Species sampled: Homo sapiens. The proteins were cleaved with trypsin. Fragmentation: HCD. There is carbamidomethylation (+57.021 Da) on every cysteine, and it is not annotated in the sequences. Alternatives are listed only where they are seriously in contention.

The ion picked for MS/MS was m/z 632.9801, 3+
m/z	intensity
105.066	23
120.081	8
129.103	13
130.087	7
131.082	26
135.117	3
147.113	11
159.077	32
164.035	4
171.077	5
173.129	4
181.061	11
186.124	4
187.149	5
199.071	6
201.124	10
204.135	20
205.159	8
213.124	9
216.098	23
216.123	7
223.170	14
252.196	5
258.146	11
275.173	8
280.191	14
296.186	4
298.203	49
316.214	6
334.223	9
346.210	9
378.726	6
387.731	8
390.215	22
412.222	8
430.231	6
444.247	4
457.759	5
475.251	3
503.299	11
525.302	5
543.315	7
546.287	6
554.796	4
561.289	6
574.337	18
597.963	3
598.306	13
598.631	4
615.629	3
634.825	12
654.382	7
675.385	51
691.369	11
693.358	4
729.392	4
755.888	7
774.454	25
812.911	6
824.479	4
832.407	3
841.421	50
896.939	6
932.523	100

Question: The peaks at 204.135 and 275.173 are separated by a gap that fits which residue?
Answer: The distance between the peaks is 71.038, which fits the residue mass of alanine (A), 71.037.

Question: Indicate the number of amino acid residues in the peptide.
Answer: A total of 18 residues.

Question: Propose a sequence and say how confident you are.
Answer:
* SQGNELFRSGQFAEAAGK - secure

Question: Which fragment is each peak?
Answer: 120.081 (F immonium) | 129.103 (y1-H2O) | 130.087 (y1-NH3) | 147.113 (y1) | 186.124 (y2-H2O) | 199.071 (b2-NH3) | 204.135 (y2) | 216.098 (b2) | 258.146 (y3-NH3) | 275.173 (y3) | 346.210 (y4) | 475.251 (y5) | 546.287 (y6) | 561.289 (y11²⁺) | 634.825 (y12²⁺) | 691.369 (y13²⁺) | 693.358 (y7) | 755.888 (y14²⁺) | 812.911 (y15²⁺) | 841.421 (y16²⁺) | 896.939 (y17-NH3²⁺)

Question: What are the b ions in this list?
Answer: b2.

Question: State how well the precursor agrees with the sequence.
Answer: The calculated value is m/z 632.9781, and the resulting error is +3.1 ppm.

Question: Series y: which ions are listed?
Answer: y1, y2, y3, y4, y5, y6, y7, y11, y12, y13, y14, y15 and y16.

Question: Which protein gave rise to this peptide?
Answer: Sperm-associated antigen 1 (SPAG1, Q07617), residues 450 to 467.